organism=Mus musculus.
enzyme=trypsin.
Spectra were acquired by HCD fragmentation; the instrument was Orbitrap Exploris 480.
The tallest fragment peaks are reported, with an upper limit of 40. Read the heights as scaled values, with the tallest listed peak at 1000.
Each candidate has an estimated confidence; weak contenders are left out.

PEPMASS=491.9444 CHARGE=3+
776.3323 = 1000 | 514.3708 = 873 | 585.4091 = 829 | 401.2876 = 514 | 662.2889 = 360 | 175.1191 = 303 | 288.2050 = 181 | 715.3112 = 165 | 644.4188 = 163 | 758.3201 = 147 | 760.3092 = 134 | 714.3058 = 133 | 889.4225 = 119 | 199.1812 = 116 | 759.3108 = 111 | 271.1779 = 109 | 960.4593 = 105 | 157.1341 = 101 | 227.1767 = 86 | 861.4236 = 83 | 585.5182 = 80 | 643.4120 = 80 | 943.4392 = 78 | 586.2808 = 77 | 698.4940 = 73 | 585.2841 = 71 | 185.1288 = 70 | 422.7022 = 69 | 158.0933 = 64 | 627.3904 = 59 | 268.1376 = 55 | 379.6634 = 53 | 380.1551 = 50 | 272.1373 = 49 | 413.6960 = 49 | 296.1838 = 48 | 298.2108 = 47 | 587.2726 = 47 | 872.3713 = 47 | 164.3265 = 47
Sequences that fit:
- QRFDDNLAILLR, 99%
Modifications: none; Formula: C65H108N20O19; Monoisotopic mass: 1472.8100 Da; Precursor mass error: +1.0 ppm; Species: Mus musculus; Order not fixed by the main ion series: Q1-D5
Matched peaks: int LA-CO (157.1341); y1-NH3 (158.0933); y1 (175.1191); int LA (185.1288); int IL-CO (199.1812); int IL (227.1767); b2-NH3 (268.1376); y2-NH3 (271.1779); y2 (288.2050); int LAI (298.2108); b6-H2O++ (379.6634); b6-NH3++ (380.1551); y3 (401.2876); y4 (514.3708); y5 (585.4091); b5 (662.2889); y6 (698.4940); b6-H2O (758.3201); b6-NH3 (759.3108); b6 (776.3323); a7 (861.4236); b7 (889.4225); b8 (960.4593)